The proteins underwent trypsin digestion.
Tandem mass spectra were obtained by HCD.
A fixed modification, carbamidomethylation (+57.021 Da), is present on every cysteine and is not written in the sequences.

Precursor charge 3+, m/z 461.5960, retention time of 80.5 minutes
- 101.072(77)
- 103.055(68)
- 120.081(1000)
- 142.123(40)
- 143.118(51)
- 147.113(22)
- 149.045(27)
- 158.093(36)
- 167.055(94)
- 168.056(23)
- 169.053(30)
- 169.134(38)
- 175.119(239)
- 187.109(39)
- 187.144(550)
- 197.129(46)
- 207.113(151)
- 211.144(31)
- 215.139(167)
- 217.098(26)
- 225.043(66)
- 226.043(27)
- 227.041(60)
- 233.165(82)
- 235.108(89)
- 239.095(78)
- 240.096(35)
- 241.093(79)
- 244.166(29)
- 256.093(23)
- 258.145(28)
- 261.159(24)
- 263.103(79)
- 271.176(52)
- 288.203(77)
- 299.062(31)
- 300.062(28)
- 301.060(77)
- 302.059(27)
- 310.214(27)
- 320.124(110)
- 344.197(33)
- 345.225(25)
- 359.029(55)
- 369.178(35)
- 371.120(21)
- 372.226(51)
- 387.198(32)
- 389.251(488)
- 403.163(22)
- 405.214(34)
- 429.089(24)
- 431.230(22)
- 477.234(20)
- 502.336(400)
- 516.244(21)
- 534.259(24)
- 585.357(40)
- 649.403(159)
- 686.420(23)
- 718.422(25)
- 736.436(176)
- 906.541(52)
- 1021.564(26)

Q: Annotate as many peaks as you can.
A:
m/z 175.119: y1
m/z 288.203: y2
m/z 389.251: y3
m/z 502.336: y4
m/z 649.403: y5
m/z 736.436: y6
m/z 906.541: y8
m/z 1021.564: y9
m/z 215.139: b2
m/z 477.234: b4
m/z 534.259: b5
m/z 158.093: y1-NH3
m/z 271.176: y2-NH3
m/z 372.226: y3-NH3
m/z 718.422: y6-H2O
m/z 197.129: b2-H2O
m/z 344.197: b3-H2O
m/z 516.244: b5-H2O
m/z 187.144: a2
m/z 207.113: int. SF-CO
m/z 217.098: int. SF-H2O
m/z 233.165: int. LF-CO
m/z 235.108: int. SF
m/z 258.145: int. GLS
m/z 261.159: int. LF
m/z 263.103: int. FD
m/z 320.124: int. FDG
m/z 405.214: int. GLSF
m/z 120.081: immonium F

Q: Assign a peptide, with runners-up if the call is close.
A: TLFDGLSFITIR (99%)

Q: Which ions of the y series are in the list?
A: y1, y2, y3, y4, y5, y6, y8 and y9.

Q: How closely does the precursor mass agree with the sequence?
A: Calculated m/z 461.5941 implies an error of +4.1 ppm.

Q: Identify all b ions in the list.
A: b2, b4 and b5.